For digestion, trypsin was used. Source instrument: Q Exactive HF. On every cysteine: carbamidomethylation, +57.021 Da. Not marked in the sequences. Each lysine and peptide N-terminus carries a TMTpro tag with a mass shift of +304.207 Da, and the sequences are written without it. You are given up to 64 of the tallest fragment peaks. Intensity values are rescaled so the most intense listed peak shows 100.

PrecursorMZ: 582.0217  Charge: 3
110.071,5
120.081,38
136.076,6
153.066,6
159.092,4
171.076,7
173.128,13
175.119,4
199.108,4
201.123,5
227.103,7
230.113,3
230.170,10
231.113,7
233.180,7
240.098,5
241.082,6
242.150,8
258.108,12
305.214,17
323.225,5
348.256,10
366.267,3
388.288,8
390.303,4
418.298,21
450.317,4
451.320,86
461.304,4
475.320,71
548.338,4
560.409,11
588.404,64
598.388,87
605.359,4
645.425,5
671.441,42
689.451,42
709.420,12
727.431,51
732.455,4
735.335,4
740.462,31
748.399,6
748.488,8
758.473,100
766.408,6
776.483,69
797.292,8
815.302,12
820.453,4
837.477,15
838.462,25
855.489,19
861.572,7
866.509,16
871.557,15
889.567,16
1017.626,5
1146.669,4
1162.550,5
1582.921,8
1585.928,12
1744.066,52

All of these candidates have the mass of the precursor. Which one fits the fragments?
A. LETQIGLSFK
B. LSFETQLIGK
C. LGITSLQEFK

C, which is LGITSLQEFK. For the b and y ions, the match counts are 4 for A, 2 for B and 12 for C.

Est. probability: 99%
Identified fragments: Imm-F at 120.081 | SL-CO internal at 173.128 | SL internal at 201.123 | QE-CO internal at 230.113 | QE-H2O internal at 240.098 | LQ internal at 242.150 | QE internal at 258.108 | whole tag at 305.214 | a(1)+ at 390.303 | b(1)+ at 418.298 | y(1)+ at 451.320 | b(2)+ at 475.320 | a(3)+ at 560.409 | b(3)+ at 588.404 | y(2)+ at 598.388 | b(4)-H2O+ at 671.441 | b(4)+ at 689.451 | y(3)-H2O+ at 709.420 | y(3)+ at 727.431 | a(5)+ at 748.488 | b(5)-H2O+ at 758.473 | b(5)+ at 776.483 | y(4)-H2O+ at 837.477 | y(4)-NH3+ at 838.462 | y(4)+ at 855.489 | a(6)+ at 861.572 | b(6)-H2O+ at 871.557 | b(6)+ at 889.567 | b(7)+ at 1017.626 | b(8)+ at 1146.669